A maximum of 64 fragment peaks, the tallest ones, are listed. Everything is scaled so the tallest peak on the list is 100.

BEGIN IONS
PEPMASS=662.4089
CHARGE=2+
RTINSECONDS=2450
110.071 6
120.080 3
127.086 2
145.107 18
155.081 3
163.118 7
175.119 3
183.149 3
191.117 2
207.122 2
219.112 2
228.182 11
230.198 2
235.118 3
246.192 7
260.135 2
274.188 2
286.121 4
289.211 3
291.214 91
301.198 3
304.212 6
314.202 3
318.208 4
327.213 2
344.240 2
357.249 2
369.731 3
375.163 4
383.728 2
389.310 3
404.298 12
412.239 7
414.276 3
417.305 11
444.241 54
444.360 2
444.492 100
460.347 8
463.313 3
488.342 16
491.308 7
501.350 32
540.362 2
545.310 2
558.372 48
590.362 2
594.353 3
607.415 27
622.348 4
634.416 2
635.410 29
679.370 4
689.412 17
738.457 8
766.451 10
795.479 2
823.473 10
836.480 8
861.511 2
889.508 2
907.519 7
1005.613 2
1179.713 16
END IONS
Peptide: (itraq4)-K(itraq4)AFMGPLK(itraq4)
Certainty: 0.99
Mods: an iTRAQ 4-plex tag on the N-terminus, an iTRAQ 4-plex tag on K1 and an iTRAQ 4-plex tag on K8 | Chemical formula: C54[13C]9H106N13[15N]3O12S | Calculated monoisotopic mass: 1322.8110 Da | Matched intensity: 58% | Bonds covered: 7 of 7 | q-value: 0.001 | Protein match: Large ribosomal subunit protein uL3 (RPL3, P39023) | Location: 386-393 | Order not fixed by the main ion series: none
Ions assigned:
- y1, 291.214
- y4, 558.372
- y3, 501.350
- b3, 635.410
- a3, 607.415
- tag ion, 145.107
- y5, 689.412
- b2, 488.342
- y2, 404.298
- b1, 417.305
- b4, 766.451
- b5, 823.473
- a2, 460.347
- y6, 836.480
- a4, 738.457
- y7, 907.519
- b5(2+), 412.239
- int(MGP), 286.121
- int(GP), 155.081
- a1, 389.310
- F immonium, 120.080
- int(GP-28), 127.086
- y4-18, 540.362
- y1-17, 274.188
- b4(2+), 383.728
- a5, 795.479
- int(AF), 219.112
- int(AF-28), 191.117

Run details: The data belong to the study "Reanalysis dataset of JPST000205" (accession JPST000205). Sample source (organism): Homo sapiens. Sample conditions: strain: HCT116; material: cells; health: colorectal cancer; itraq mix: metastatic clone (116, 117) vs non-metastatic parent clone (114, 115). Digestion enzyme: trypsin. Instrument = LTQ Orbitrap Velos.